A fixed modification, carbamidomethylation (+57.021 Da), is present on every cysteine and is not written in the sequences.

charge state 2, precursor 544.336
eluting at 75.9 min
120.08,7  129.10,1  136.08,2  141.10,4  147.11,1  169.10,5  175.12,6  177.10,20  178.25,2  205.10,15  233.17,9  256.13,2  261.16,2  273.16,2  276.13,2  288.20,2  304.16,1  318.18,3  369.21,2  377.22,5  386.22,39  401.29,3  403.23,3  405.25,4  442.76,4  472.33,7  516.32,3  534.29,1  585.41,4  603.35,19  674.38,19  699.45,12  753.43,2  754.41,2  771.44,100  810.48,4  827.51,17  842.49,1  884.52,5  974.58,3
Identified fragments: y1 +R = 175.12; y2 +I = 288.20; y3 +I = 401.29; y4 +A = 472.33; y5 +L = 585.41; y6 +N = 699.45; y7 +Q = 827.51; y8 +F = 974.58; b2 +LF = 261.16; y7-NH3 = 810.48; a2 = 233.17; Imm-F = 120.08
Match: LFQNLAIIR
Conf.: 99%
PTMs: none
Formula: C51H86N14O12
Calculated monoisotopic mass: 1086.6550 Da
Explained intensity: 22%
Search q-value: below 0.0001
Neutral mass: 1086.657 Da
Residues whose order the peaks leave open: none
Probable co-eluting peptide: GFLPASLVER/2 at m/z 544.81, with b2 = 205.10; y2 = 304.16; b3 = 318.18; y3 = 403.23; y4 = 516.32; y5 = 603.35; y6 = 674.38; y7 = 771.44; y8 = 884.52

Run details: The sample comes from Moorella thermoacetica ATCC 39073. Recorded for this sample: strain: ATCC 39073. Protease used: trypsin. Acquired on Orbitrap Fusion Lumos with HCD.